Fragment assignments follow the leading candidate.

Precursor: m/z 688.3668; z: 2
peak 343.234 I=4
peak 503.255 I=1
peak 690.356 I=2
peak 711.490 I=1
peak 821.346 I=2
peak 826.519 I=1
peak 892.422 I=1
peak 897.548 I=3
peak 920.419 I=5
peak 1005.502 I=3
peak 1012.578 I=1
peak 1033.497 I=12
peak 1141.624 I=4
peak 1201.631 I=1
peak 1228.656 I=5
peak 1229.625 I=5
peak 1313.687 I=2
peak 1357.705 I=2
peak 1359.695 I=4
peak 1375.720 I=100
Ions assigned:
- 343.234: y3
- 711.490: y6
- 821.346: b7
- 826.519: y7
- 892.422: a8
- 897.548: y8
- 920.419: b8
- 1005.502: a9
- 1012.578: y9
- 1033.497: b9
- 1141.624: y10
- 1201.631: a11
- 1228.656: y11
- 1229.625: b11
- 1375.720: prec
Best candidate: FSEDADRVLPVK (firm, 99%)
Elemental formula: C61H98N16O20 | Calculated monoisotopic mass: 1374.7143 Da | Precursor mass error: +3.4 ppm | Share of listed intensity explained: 94% | Bond coverage: 10 of 11 | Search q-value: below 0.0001 | Protein match: Rab3 GTPase-activating protein non-catalytic subunit (Rab3gap2, Q8BMG7) | Location: 698-709 | Protein's organism: Mus musculus | Order not fixed by the main ion series: P10-V11

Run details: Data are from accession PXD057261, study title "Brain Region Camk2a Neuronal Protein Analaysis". The biological material was derived from Mus musculus. Experimental condition: extract: BONCAT-labelled protein enrichment (DBCO beads). The digesting enzyme was trypsin. Instrument of acquisition: timsTOF Pro.